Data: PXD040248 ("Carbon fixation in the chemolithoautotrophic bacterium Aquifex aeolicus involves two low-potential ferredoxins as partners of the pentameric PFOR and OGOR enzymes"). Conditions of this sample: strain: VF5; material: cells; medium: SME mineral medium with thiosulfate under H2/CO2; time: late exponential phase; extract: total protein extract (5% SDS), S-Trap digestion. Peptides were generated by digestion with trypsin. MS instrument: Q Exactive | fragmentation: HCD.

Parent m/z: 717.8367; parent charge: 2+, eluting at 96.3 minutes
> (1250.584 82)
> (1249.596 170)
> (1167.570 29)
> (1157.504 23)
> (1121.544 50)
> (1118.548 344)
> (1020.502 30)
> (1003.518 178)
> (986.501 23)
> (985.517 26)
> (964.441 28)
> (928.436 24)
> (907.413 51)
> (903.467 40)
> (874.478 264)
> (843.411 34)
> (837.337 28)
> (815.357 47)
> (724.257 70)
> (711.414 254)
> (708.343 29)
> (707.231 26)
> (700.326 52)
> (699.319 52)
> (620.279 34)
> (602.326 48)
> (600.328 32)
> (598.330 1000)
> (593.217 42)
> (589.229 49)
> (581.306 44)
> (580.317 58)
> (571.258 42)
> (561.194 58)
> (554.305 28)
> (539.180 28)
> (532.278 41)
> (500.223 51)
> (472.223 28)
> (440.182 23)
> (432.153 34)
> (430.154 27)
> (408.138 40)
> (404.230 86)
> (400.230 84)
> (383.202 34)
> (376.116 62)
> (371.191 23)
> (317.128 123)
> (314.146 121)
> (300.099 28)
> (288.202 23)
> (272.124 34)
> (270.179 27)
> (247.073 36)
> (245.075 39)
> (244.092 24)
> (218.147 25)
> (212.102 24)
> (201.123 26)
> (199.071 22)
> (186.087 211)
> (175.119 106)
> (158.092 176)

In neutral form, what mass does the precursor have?
That works out to 1433.659 Da: (m/z − 1.00728) × 2.

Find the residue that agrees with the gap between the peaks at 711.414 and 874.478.
Observed difference: 163.064. Matching residue: tyrosine (Y). Residue mass: 163.063.

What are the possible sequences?
NAMDEYIPTPQR [near certain]

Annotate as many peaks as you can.
| m/z | ion |
|---|---|
| 158.092 | a2 |
| 175.119 | y1 |
| 186.087 | b2 |
| 245.075 | int. DE |
| 247.073 | int. MD |
| 300.099 | b3-NH3 |
| 317.128 | b3 |
| 376.116 | int. MDE |
| 383.202 | y3-NH3 |
| 400.230 | y3 |
| 408.138 | int. DEY |
| 432.153 | b4 |
| 539.180 | int. MDEY |
| 561.194 | b5 |
| 580.317 | y5-H2O |
| 581.306 | y5-NH3 |
| 598.330 | y5 |
| 707.231 | b6-NH3 |
| 711.414 | y6 |
| 724.257 | b6 |
| 837.337 | b7 |
| 874.478 | y7 |
| 985.517 | y8-H2O |
| 986.501 | y8-NH3 |
| 1003.518 | y8 |
| 1118.548 | y9 |
| 1249.596 | y10 |